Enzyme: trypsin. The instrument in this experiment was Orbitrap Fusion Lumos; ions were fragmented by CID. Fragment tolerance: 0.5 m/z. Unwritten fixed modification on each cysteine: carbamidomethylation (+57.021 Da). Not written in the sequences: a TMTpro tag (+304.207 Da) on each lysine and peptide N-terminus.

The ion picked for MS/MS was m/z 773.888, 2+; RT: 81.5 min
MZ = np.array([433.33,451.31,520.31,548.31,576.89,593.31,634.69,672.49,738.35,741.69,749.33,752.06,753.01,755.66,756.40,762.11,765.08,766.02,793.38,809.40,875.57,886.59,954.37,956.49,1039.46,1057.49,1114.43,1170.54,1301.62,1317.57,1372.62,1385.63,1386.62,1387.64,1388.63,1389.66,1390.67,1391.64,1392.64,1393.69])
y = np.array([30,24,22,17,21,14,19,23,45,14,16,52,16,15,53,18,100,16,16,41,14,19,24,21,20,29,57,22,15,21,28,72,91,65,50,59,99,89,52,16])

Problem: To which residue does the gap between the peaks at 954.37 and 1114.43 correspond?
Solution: The distance between the peaks is 160.06, which fits the residue mass of cysteine (C) with carbamidomethylation, 160.03.

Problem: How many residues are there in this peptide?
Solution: Length: 10 residues.

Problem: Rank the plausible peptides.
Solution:
  QCSEFTLMAR | 99%

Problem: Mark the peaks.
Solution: 433.33 b(1) | 593.31 b(2) | 738.35 y(6) | 765.08 parent-H2O^2 | 809.40 b(4) | 954.37 y(8) | 956.49 b(5) | 1039.46 b(6)-H2O | 1057.49 b(6) | 1114.43 y(9) | 1170.54 b(7) | 1301.62 b(8) | 1372.62 b(9)